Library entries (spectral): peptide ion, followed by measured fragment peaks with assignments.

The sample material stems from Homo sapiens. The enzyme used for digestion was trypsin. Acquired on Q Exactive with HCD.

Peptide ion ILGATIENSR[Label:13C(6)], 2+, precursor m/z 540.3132
- 853.449 | 999 [y8]
- 199.181 | 585 [a2]
- 725.389 | 236 [y6]
- 966.536 | 174 [y9]
- 227.176 | 172 [b2]
- 819.481 | 162
- 104.053 | 147
- 624.343 | 127 [y5]
- 511.258 | 109 [y4]
- 284.197 | 108 [b3]
- 796.427 | 93 [y7]
- 173.129 | 76
- 382.215 | 66 [y3]
- 149.075 | 65
- 818.472 | 59
- 835.436 | 52 [y8-H2O]
- 260.106 | 49
- 836.428 | 46 [y8-NH3]
- 181.139 | 45 [y1]
- 187.145 | 45 [int(TI-CO)]
- 101.072 | 44
- 325.188 | 37
- 171.113 | 37 [int(LG)]
- 732.444 | 35
- 709.386 | 32
- 852.441 | 32
- 517.312 | 32
- 242.150 | 31 [int(LGA)]
- 215.140 | 29 [int(TI)]
- 930.517 | 29
- 243.082 | 28
- 404.229 | 27
- 230.115 | 25 [int(GAT)]
- 175.120 | 25
- 268.173 | 24 [y2]
- 343.201 | 24 [int(LGAT)]
- 365.191 | 23 [y3-NH3]
- 431.239 | 23
- 631.402 | 21
- 751.410 | 21
Probability correct: 99%

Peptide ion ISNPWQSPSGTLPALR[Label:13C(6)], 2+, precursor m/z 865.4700
- 917.552 | 999 [y9]
- 1004.584 | 831 [y10]
- 752.294 | 392
- 1132.640 | 383 [y11]
- 284.139 | 304 [int(PW)]
- 412.197 | 293 [int(PWQ)]
- 462.314 | 276 [y4]
- 708.391 | 208 [y13 2+]
- 256.145 | 180 [int(PW-CO)]
- 1415.776 | 139 [y13]
- 181.139 | 129 [y1]
- 1318.720 | 127 [y12]
- 199.181 | 124
- 120.081 | 108
- 499.223 | 106
- 167.020 | 98
- 1115.602 | 98
- 720.292 | 98
- 155.082 | 90
- 1416.755 | 89
- 1439.577 | 78
- 1114.615 | 77
- 159.092 | 76 [imm. W]
- 1504.576 | 75
- 658.320 | 67
- 526.241 | 66 [int(NPWQ)]
- 1503.538 | 63
- 429.253 | 62
- 242.150 | 60
- 820.497 | 59 [y8]
- 201.123 | 56 [b2]
- 302.149 | 55
- 481.220 | 55
- 699.377 | 55
- 297.157 | 53 [b3-H2O]
- 125.071 | 52
- 581.270 | 52 [b5-NH3]
- 101.952 | 52
- 916.537 | 52
- 570.305 | 51
Probability correct: 99%

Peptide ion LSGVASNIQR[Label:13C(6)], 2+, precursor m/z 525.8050
- 694.396 | 999 [y6]
- 850.487 | 527 [y8]
- 173.129 | 466 [a2]
- 157.134 | 377
- 240.136 | 374 [b3-H2O]
- 201.124 | 367 [b2]
- 937.505 | 359
- 623.352 | 359 [y5]
- 129.103 | 293 [int(GV-CO)]
- 339.248 | 228
- 226.164 | 170
- 329.218 | 167
- 837.390 | 164
- 155.128 | 153
- 309.200 | 142 [y2]
- 159.078 | 142 [int(AS)]
- 536.326 | 138 [y4]
- 574.456 | 133
- 181.140 | 131 [y1]
- 978.667 | 130
- 381.221 | 130
- 677.362 | 129 [y6-NH3]
- 107.968 | 126
- 258.146 | 125 [b3]
- 104.053 | 123
- 136.075 | 120
- 441.527 | 118
- 762.417 | 117
- 187.146 | 115
- 120.081 | 111
- 187.697 | 103
- 157.099 | 96 [int(GV)]
- 108.753 | 87
Probability correct: 99%

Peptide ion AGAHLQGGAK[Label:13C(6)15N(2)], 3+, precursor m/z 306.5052
- 110.072 | 999 [imm. H]
- 359.708 | 867 [y7 2+]
- 137.117 | 610 [y1-H2O]
- 581.351 | 606 [y6]
- 266.125 | 508 [int(GAH)]
- 155.127 | 463 [y1]
- 137.104 | 407
- 423.738 | 377 [y9 2+]
- 340.207 | 341 [y4]
- 101.072 | 275 [a2]
- 451.241 | 252 [y5-NH3]
- 248.115 | 251
- 468.267 | 247 [y5]
- 209.104 | 200 [int(AH)]
- 129.066 | 177 [b2]
- 251.150 | 174 [int(HL)]
- 406.219 | 149
- 379.209 | 142 [int(HLQ)]
- 395.228 | 114 [y8 2+]
- 226.164 | 113 [y2]
- 718.409 | 103 [y7]
- 564.292 | 100
- 450.254 | 99
- 223.156 | 94 [int(HL-CO)]
- 283.186 | 86 [y3]
- 351.197 | 80 [y7-NH3 2+]
- 192.077 | 78
- 621.315 | 78
- 415.226 | 77 [y9-NH3 2+]
- 482.307 | 70
- 546.315 | 68
- 181.108 | 65 [int(AH-CO)]
- 692.349 | 65 [b8]
- 314.146 | 63 [int(QGGA)]
- 337.163 | 62 [b4]
- 396.236 | 54
- 322.189 | 50 [int(AHL)]
- 238.131 | 49
- 493.250 | 48
- 138.067 | 48
Probability correct: 99%

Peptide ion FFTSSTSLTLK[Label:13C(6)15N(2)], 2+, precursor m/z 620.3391
- 120.081 | 999 [imm. F]
- 267.149 | 465 [a2]
- 945.535 | 366 [y9]
- 183.149 | 159
- 844.486 | 141 [y8]
- 295.145 | 136 [b2]
- 1029.530 | 77
- 369.258 | 71 [y3]
- 757.450 | 65 [y7]
- 155.127 | 59 [y1]
- 211.145 | 50
- 1030.521 | 41
- 137.117 | 41 [y1-H2O]
- 670.421 | 39 [y6]
- 927.527 | 38 [y9-H2O]
- 110.072 | 38
- 537.799 | 38 [y10-H2O 2+]
- 136.076 | 37
- 249.125 | 35 [int(FT)]
- 1092.592 | 34 [y10]
- 1142.609 | 33
- 282.183 | 32
- 137.104 | 32
- 569.374 | 31 [y5]
- 901.490 | 30
- 268.212 | 29 [y2]
- 185.129 | 29
- 161.092 | 28
- 171.077 | 27
- 396.194 | 27 [b3]
- 642.314 | 26
- 657.345 | 25
- 157.133 | 22
- 159.092 | 22
- 1028.797 | 22
- 887.450 | 21
- 353.221 | 21
- 543.298 | 21
- 916.847 | 21
- 378.178 | 20 [b3-H2O]
Probability correct: 99%

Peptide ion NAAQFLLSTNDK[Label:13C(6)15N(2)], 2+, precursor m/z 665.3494
- 186.088 | 999 [b2]
- 158.093 | 978 [a2]
- 945.511 | 914 [y8]
- 798.436 | 859 [y7]
- 572.277 | 713 [y5]
- 257.125 | 692 [b3]
- 685.365 | 565 [y6]
- 233.292 | 556
- 1272.739 | 521
- 681.060 | 482
- 364.173 | 473
- 222.759 | 461
Probability correct: 99%